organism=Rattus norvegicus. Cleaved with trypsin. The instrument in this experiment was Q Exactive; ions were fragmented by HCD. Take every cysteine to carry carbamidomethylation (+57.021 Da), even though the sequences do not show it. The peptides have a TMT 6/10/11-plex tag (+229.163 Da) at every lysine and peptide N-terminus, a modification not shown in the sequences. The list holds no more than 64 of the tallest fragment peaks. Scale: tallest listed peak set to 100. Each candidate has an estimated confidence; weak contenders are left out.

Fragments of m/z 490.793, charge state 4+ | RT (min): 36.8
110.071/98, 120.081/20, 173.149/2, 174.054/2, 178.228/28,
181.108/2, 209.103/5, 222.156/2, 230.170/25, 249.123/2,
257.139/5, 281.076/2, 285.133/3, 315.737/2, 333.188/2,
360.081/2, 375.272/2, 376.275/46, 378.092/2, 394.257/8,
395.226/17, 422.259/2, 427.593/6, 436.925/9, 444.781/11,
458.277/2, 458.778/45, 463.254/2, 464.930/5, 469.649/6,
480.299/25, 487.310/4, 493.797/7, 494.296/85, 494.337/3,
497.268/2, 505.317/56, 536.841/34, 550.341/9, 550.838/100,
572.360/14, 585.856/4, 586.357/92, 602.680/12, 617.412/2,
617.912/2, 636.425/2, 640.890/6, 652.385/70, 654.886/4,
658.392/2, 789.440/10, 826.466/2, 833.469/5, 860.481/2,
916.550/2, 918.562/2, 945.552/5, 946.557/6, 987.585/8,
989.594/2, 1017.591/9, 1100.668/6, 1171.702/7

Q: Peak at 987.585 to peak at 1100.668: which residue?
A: The gap equals 113.083 and corresponds to leucine or isoleucine (L/I), which has a residue mass of 113.084.

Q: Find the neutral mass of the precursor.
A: Subtract 1.00728 from the m/z and multiply the result by 4: 1959.143 Da.

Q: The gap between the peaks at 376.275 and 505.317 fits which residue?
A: The gap comes to 129.042. The residue that fits is glutamate (E), residue mass 129.043.

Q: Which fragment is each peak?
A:
immonium H 110.071
immonium F 120.081
int AH-CO 181.108
int AH 209.103
whole tag 230.170
int HF-CO 257.139
int HF 285.133
y1 376.275
b3++ 394.257
y4++ 395.226
b8+++ 436.925
b4++ 458.778
y2-H2O 487.310
b5++ 494.296
y2 505.317
b6++ 550.838
b7++ 586.357
y3 652.385
b8++ 654.886
y4 789.440
y5 860.481
b4 916.550
b5 987.585
b6 1100.668
b7 1171.702

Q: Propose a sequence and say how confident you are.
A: AKEEALAHFEK
Certainty: 0.99
Alternative assignments: n/a

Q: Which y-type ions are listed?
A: y1, y2, y3, y4 and y5.

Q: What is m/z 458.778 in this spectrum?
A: For m/z 458.778, the assignment is b4++: the first 4 residues (AKEE), charge 2+.